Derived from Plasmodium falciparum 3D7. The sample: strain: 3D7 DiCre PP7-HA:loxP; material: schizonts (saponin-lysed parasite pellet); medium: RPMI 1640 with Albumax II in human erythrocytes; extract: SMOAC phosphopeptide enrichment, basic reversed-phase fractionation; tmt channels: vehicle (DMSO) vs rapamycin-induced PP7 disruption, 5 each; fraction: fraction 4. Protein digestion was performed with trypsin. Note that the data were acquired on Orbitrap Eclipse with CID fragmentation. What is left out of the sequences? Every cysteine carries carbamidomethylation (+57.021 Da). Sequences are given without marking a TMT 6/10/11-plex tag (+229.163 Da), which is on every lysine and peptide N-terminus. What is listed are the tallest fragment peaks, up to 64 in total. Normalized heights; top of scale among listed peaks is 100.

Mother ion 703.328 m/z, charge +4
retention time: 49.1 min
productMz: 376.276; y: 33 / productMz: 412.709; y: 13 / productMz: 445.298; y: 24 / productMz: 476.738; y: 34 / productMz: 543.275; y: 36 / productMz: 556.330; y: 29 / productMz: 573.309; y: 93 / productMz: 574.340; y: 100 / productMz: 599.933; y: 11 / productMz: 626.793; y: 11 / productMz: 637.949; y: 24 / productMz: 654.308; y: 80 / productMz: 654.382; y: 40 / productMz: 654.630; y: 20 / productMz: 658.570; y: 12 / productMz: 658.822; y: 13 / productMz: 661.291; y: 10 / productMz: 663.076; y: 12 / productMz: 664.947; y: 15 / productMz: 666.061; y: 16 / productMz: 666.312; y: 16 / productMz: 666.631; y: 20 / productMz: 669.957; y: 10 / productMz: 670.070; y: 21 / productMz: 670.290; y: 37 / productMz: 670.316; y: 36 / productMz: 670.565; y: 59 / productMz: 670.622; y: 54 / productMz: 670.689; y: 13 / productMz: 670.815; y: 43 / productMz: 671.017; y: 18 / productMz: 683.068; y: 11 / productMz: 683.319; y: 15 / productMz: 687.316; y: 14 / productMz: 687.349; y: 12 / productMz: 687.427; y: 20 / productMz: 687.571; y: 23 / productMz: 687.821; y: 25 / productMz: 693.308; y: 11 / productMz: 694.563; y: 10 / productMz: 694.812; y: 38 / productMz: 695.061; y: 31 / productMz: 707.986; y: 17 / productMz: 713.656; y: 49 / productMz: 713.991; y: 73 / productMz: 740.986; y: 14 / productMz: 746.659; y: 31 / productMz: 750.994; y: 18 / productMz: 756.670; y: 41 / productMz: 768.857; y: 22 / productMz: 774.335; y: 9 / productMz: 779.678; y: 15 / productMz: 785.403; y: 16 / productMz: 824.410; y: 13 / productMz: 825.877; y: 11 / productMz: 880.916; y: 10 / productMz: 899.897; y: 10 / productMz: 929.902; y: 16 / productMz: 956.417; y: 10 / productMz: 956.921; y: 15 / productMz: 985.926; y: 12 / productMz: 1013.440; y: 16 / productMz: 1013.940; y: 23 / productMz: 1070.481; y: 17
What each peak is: 376.276 y1; 543.275 y2; 785.403 y4; 929.902 y13++; 746.659 y16+++; 573.309 b3; 687.349 b4; 824.410 b5; 412.709 b5++; 476.738 b6++; 626.793 b9++; 768.857 b11++; 825.877 b12++; 599.933 b13+++; 956.417 b14++; 637.949 b14+++; 1013.440 b15++; 713.656 b16+++; 756.670 b17+++; 445.298 y2-H3PO4; 574.340 y3-H3PO4; 654.308 y3-H2O; 687.427 y4-H3PO4; 880.916 y13-H3PO4++; 713.991 b16+++ isotope; 956.921 b14++ isotope; 1013.940 b15++ isotope
Match: DIDNHQGNEHFNM(ox)NNIES(ph)K, 90%
Modifications: oxidation on M13 and phosphorylation on S18; Molecular formula: C108[13C]8H179N32[15N]2O43PS; Matched intensity: 52%; Taxon: Plasmodium falciparum; Stretches of unproven order: D1-D3, G7-E9, H10-F11